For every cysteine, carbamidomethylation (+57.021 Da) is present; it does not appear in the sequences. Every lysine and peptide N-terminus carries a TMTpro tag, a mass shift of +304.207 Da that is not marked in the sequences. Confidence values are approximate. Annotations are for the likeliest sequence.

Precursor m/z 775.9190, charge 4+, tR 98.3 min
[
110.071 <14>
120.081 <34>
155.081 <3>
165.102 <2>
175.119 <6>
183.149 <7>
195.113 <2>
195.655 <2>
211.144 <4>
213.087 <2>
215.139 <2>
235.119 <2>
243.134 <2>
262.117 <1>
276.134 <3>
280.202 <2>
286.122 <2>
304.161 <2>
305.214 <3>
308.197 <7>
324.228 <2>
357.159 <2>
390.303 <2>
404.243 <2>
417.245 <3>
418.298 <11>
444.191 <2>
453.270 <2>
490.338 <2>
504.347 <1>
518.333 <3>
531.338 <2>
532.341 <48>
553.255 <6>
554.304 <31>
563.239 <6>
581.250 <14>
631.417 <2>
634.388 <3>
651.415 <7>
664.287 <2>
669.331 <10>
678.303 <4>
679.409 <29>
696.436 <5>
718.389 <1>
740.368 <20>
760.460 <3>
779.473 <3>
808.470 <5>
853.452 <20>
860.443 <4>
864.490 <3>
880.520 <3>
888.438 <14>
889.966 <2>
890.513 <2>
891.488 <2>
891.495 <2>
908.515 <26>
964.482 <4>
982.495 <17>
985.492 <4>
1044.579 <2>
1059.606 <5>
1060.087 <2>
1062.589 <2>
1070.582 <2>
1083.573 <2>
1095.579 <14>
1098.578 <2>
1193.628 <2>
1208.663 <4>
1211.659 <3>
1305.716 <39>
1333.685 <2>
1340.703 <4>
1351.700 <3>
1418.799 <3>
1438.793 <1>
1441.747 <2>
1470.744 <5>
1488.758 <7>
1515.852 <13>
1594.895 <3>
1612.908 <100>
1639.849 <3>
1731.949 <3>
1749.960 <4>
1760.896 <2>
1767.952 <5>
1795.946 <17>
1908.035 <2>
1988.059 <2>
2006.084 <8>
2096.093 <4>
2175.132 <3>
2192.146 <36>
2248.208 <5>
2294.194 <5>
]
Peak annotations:
1612.908	y14
532.341	b2
1305.716	y11
120.081	Imm-F
554.304	y4
679.409	b3
908.515	b5
740.368	y6
853.452	y7
982.495	y8
1795.946	b14
1095.579	y9
110.071	Imm-H
581.250	int. PGMASH
1515.852	y13
418.298	b1
669.331	y5
2006.084	b16
1488.758	b11
308.197	int. PPI
183.149	int. PI-CO
651.415	a3
175.119	y1
1470.744	b11-H2O
1767.952	a14
2248.208	b18
2294.194	y21
964.482	y8-H2O
1208.663	y10
2096.093	y19
1749.960	y15
211.144	int. PI
1351.700	b10
276.134	int. FQ
305.214	cleaved tag
417.245	y3
518.333	int. PPIPI
880.520	a5
1594.895	y14-H2O
1418.799	y12
155.081	int. PG
2175.132	y20-H2O
1731.949	y15-H2O
889.966	b14-NH3^2
1333.685	b10-H2O
304.161	y2
357.159	int. PGMA
286.122	int. PGM
890.513	b5-H2O
324.228	int. IPI
453.270	int. PILE
243.134	int. LE
235.119	int. HP
444.191	int. PGMAS
390.303	a1
1062.589	b7
891.488	b5-NH3
631.417	int. PPIPIL
1908.035	y17
1988.059	b16-H2O
195.113	int. PP
1193.628	b8
215.139	int. LE-CO
1060.087	b17^2
1044.579	b7-H2O
504.347	a2
262.117	int. NF
Leading candidate: LNFQTPGMASHPPIPILELADHIER
Estimated confidence: 99%
Not ruled out: n/a
Mods: only the fixed ones | Precursor error: -1.0 ppm | Share of listed intensity explained: 81% | Protein: protein-tyrosine-phosphatase (Ptprd, A0A8I6AEM0) | Residues the ladder does not order: A9-S10

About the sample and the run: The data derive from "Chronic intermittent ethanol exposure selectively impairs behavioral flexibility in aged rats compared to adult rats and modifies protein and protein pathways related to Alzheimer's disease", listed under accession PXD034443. Organism of origin: Rattus norvegicus. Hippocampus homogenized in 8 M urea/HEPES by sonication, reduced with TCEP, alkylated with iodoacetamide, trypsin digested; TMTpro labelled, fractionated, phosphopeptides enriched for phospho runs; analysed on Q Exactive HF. The sample: material: hippocampus; time: young adult (8 weeks old at start); tmt mix: ethanol gavage and water gavage rats; fraction: 9. Enzymatic digestion was performed using trypsin. Instrument: Q Exactive HF.